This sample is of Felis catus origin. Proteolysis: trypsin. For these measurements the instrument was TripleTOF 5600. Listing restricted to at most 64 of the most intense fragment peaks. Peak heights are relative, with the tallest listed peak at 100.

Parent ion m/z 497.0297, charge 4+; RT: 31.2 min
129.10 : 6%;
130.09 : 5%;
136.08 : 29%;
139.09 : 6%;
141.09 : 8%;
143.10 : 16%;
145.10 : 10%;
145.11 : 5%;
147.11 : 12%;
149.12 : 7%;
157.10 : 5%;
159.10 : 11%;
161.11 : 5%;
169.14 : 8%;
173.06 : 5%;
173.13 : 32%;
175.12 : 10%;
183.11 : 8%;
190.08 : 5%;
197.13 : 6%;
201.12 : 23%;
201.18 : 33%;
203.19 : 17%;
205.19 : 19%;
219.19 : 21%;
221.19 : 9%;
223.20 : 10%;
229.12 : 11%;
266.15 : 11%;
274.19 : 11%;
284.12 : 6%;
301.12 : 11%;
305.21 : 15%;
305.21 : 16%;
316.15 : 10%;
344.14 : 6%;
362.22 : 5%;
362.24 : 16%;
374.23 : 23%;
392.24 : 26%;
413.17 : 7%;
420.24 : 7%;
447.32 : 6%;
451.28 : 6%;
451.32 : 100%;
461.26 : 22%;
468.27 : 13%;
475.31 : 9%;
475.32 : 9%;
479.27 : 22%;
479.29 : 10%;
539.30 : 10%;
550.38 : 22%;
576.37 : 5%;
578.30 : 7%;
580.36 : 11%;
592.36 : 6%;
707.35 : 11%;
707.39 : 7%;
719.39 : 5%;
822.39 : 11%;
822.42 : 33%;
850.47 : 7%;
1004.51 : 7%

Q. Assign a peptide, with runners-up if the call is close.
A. [iTRAQ8plex]-SSLDDLSIDGQVK[iTRAQ8plex]
Estimated probability: 0.99

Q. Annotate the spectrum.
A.
mz,ion
451.32,y1
550.38,y2
392.24,b1
479.27,b2
592.36,b3
707.39,b4
822.42,b5
461.26,b2-H2O
1004.51,b7-H2O
451.28,a2
301.12,internal DGQ
305.21,whole tag

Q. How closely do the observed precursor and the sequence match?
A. Expected m/z 497.0307; deviation -2.1 ppm.

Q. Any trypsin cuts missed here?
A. The peptide contains none.

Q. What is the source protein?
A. acylglycerol lipase (ABHD6, A0ABI7YKS2), residues 114 to 126.